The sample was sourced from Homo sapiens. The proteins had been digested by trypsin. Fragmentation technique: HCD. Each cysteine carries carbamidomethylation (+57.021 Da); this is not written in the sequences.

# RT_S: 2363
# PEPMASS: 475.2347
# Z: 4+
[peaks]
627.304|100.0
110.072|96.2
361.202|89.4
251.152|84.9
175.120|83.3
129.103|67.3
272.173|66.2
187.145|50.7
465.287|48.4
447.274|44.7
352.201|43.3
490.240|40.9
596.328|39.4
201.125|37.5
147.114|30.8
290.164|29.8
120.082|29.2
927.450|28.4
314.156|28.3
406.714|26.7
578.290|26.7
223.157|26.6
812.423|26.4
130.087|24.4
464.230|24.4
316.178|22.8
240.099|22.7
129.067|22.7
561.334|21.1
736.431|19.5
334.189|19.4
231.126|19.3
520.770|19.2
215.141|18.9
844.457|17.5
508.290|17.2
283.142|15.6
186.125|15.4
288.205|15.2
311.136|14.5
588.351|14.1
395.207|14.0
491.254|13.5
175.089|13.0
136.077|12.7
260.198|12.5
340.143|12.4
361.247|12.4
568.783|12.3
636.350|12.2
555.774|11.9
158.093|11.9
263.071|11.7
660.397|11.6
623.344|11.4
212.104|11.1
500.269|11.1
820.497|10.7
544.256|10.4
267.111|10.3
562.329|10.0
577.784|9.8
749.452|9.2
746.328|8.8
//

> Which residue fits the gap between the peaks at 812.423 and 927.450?
The gap equals 115.027 and corresponds to aspartate (D), which has a residue mass of 115.027.

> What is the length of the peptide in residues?
Residue count: 15.

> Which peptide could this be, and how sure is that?
#1 HLTIMM(+15.99)DIDGKHEWR	95%

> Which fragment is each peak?
110.072 (imm H), 158.093 (y1-NH3), 175.120 (y1), 186.125 (int GK), 187.145 (int LT-CO), 215.141 (int LT), 223.157 (a2), 251.152 (b2), 263.071 (int M(+15.99)D), 267.111 (int HE), 314.156 (y4++), 334.189 (b3-H2O), 352.201 (b3), 361.202 (y2), 395.207 (int KHE), 406.714 (y6++), 447.274 (b4-H2O), 464.230 (y7++), 465.287 (b4), 490.240 (y3), 520.770 (y8++), 578.290 (y9++), 596.328 (b5), 627.304 (y4), 812.423 (y6), 927.450 (y7)

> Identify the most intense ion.
The peak at m/z 627.304 belongs to y4, i.e. the last 4 residues (HEWR), charge 1+.